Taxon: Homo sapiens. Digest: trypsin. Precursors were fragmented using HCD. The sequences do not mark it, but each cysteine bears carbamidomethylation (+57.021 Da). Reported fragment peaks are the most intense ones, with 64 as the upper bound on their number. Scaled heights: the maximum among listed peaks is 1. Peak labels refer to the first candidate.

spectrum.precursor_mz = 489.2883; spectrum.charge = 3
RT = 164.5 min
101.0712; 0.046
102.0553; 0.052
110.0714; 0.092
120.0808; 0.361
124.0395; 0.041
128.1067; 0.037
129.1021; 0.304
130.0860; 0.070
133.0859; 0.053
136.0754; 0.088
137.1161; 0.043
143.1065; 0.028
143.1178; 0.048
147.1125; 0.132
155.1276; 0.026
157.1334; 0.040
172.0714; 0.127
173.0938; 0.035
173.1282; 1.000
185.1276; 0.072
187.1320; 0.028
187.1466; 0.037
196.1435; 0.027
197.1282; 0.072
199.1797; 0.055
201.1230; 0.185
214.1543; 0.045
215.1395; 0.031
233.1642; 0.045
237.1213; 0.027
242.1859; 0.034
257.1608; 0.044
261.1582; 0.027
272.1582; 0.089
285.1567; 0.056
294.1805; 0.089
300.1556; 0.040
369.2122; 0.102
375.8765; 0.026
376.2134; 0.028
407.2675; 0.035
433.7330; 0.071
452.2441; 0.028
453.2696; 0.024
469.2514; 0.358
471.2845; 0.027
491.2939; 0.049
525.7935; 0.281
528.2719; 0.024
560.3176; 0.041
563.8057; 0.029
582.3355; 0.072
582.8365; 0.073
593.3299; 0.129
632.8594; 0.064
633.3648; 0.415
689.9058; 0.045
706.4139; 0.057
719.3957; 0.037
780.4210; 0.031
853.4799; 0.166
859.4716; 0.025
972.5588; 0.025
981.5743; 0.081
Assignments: 147.1125: y1 +K; 294.1805: y2 +F; 407.2675: y3 +L; 593.3299: y5 +GE; 706.4139: y6 +I; 853.4799: y7 +F; 981.5743: y8 +K; 491.2939: y8 2+; 633.3648: y11 2+ +GNI; 689.9058: y12 2+ +L; 201.1230: b2 +SL; 129.1021: y1-H2O; 130.0860: y1-NH3; 173.1282: a2; 172.0714: internal GN; 233.1642: internal FI-CO; 242.1859: internal IK; 261.1582: internal FI; 285.1567: internal LGN; 300.1556: internal IGE; 102.0553: imm(E); 120.0808: imm(F)
Interpretation: SLGNIKFIGELFK (50%) or SIGNIKFIGELFK (50%)
Mass alone cannot separate the I and L versions.
Neutral mass: 1464.843 Da